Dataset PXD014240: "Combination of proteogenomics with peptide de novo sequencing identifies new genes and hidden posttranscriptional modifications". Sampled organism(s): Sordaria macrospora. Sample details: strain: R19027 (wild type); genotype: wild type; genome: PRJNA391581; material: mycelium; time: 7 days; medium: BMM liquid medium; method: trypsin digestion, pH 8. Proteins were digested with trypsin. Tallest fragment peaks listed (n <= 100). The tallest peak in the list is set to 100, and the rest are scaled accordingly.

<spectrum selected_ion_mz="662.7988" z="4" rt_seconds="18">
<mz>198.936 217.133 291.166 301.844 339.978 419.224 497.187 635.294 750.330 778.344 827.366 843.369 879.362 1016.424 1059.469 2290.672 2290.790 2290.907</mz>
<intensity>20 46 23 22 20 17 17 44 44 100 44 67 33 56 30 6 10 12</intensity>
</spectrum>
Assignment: APFSAHQSHPTSQQQHEN(+0.98)SEQGSK
Conf.: high, 90%
Calculated monoisotopic mass: 2647.1647 Da
Share of listed intensity explained: 70%
From protein: Uncharacterized protein (SMACR_06294, A0A8S9A3K9)
Protein's organism: Sordaria macrospora
Measured neutral mass: 2647.166 Da
Order not shown by the fragments: A1-P2, S4-H9, P10-Q15, S19-E20, G22-K24
Peak labels: 291.166: y3; 419.224: y4; 635.294: y6; 750.330: y7; 879.362: y8; 1016.424: y9; 843.369: y15(2+); 778.344: y21(3+); 827.366: y22(3+)